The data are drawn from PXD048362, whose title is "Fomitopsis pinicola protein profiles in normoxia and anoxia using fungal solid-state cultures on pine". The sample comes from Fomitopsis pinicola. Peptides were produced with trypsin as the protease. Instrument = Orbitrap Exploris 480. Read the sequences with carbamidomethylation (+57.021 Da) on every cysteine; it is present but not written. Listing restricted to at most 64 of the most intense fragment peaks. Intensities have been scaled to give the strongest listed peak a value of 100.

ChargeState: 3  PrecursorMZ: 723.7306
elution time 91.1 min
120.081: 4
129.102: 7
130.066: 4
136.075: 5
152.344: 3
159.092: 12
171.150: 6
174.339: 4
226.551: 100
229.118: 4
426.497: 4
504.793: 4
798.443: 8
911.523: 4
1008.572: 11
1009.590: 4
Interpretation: GVPLHSVPTSWPLYIVEFK
Conf.: about even, 60%
Also possible: something else (about even, 40%)
Precursor neutral mass: 2168.170 Da
Annotation: 120.081 is F immonium, 129.102 is a2, 136.075 is Y immonium, 159.092 is W immonium, 504.793 is y8^2, 798.443 is y6, 911.523 is y7, 1008.572 is y8